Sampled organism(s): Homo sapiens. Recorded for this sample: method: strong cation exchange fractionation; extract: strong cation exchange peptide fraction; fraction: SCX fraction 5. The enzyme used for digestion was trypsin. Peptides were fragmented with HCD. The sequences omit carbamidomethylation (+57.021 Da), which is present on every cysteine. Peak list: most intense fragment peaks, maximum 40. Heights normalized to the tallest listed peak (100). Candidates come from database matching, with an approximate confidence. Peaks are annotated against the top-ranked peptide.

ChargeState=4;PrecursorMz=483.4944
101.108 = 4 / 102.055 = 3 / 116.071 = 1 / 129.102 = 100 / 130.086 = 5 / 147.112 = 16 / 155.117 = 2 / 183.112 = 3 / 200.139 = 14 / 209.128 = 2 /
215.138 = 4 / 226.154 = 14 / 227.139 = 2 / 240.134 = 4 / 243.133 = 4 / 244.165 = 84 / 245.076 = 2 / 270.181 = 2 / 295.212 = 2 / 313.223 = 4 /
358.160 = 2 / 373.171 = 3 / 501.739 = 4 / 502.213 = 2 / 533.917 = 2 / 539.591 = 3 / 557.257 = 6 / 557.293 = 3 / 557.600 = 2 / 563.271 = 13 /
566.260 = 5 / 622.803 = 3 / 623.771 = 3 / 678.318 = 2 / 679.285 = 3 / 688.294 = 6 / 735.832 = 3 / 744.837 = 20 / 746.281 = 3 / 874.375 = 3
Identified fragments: 147.11 (y1) | 244.17 (y2) | 200.14 (b2) | 313.22 (b3) | 557.29 (b5) | 563.27 (b14+++) | 129.10 (y1-H2O) | 130.09 (y1-NH3) | 226.15 (y2-H2O) | 227.14 (y2-NH3) | 183.11 (b2-NH3) | 295.21 (b3-H2O) | 358.16 (int(IED)) | 373.17 (int(DEK)) | 502.21 (int(EDEK)) | 101.11 (immonium K) | 102.06 (immonium E)
Match: AKIEDEKKDEEKEDPK
Certainty: 0.90
Modifications: none | Error: -2.4 ppm | Species: Homo sapiens | Neutral mass: 1929.948 Da